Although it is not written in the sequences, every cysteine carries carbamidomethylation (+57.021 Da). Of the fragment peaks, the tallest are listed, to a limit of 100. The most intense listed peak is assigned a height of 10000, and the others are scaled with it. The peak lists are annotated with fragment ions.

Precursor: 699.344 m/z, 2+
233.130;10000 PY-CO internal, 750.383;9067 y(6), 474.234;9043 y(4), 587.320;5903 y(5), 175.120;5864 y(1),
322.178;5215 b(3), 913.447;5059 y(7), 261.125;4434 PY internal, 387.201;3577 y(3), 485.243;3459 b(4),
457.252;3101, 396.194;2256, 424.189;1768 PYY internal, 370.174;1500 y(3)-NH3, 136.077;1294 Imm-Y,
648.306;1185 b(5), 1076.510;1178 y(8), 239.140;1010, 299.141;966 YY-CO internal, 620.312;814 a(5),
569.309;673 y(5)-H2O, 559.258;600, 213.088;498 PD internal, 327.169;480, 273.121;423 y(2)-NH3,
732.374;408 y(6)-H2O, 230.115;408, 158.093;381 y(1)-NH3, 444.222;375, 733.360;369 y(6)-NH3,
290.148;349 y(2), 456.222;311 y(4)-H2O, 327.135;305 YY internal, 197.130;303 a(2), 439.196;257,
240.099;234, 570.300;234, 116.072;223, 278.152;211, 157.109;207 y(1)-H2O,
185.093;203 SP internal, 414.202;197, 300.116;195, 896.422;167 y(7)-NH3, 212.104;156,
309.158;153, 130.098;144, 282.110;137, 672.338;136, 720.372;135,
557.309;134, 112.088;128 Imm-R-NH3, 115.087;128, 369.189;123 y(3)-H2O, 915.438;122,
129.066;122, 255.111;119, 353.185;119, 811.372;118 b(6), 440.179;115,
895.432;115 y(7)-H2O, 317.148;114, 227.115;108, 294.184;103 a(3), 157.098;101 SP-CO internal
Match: (pyro)-QLPYYYLSPDR - 99%
Chemical formula: C67H92N14O19 | Theoretical neutral mass: 1396.6663 Da

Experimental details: The analysed material came from Homo sapiens. Proteolysis was carried out with trypsin. The peptide ions were fragmented by HCD.